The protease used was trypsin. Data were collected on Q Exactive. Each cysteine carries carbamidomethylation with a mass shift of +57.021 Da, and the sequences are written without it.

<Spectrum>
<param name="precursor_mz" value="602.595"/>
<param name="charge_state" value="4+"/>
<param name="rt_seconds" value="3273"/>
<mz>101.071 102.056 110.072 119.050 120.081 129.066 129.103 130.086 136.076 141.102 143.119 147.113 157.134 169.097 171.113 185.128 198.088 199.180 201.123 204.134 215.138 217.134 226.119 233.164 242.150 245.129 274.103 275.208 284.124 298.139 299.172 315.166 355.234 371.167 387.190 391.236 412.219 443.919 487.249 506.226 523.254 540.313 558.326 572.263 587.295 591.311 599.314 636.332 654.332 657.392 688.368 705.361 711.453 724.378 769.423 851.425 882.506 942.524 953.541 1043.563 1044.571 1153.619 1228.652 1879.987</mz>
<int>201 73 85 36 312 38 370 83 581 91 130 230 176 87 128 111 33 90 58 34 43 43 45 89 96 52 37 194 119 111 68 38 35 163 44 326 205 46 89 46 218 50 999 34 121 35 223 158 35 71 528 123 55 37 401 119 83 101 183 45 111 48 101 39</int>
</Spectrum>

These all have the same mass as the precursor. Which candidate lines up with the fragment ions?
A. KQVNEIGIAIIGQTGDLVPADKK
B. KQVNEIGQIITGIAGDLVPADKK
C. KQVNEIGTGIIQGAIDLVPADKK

A (KQVNEIGIAIIGQTGDLVPADKK).

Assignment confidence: very high
Marked peaks:
147.113,y1
275.208,y2
558.326,y5
657.392,y6
942.524,y9
1043.563,y10
1228.652,y12
599.314,b5
769.423,b7
882.506,b8
953.541,b9
129.103,y1-18
130.086,y1-17
540.313,y5-18
1153.619,y11-18
242.150,int GIA
274.103,int TGD
284.124,int PAD
299.172,int IGQ
315.166,int ADK
355.234,int IGIA
387.190,int TGDL
412.219,int PADK
101.071,imm(Q)
102.056,imm(E)